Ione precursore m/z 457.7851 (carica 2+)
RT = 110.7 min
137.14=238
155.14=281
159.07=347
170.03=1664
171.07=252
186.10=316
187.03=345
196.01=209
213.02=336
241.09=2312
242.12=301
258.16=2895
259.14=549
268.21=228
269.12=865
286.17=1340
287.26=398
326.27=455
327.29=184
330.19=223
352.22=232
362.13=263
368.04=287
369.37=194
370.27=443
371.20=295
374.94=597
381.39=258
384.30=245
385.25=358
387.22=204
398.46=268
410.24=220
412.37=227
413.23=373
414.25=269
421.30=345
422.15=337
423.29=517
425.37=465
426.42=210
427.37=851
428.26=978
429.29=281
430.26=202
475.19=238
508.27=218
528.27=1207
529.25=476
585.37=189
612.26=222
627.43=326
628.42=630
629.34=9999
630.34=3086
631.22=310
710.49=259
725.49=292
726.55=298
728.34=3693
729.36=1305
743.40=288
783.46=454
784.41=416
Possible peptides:
#1 WVTFLLK(+8.01) - 0.99
Theoretical neutral mass: 913.5517 Da
Explained intensity: 55%
Protein match: Myoferlin (MYOF, Q9NZM1)
Protein's organism: Homo sapiens
Neutral mass: 913.556 Da
Stretches of unproven order: F4-L6
Peaks accounted for:
ion	m/z
y1 +K(+8.01)	155.14
y4 +FLL	528.27
y5 +T	629.34
y6 +V	728.34
b2 +WV	286.17
b3 +T	387.22
y6-H2O	710.49
b2-NH3	269.12
a2	258.16
y4 iso1	529.25
y5 iso1	630.34
y6 iso1	729.36

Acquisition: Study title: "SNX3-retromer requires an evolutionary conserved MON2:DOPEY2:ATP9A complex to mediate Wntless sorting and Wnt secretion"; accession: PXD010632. Taxon: Homo sapiens. The sample: strain: RPE-1; material: cell lysate; extract: GFP nanotrap immunoprecipitation; silac channels: GFP (light), GFP-SNX3 (medium), GFP-SNX12 (heavy). Protein cleavage by trypsin. Spectra were recorded on LTQ Orbitrap Velos using CID fragmentation. Low-resolution MS/MS; allow 0.5 m/z on fragment masses.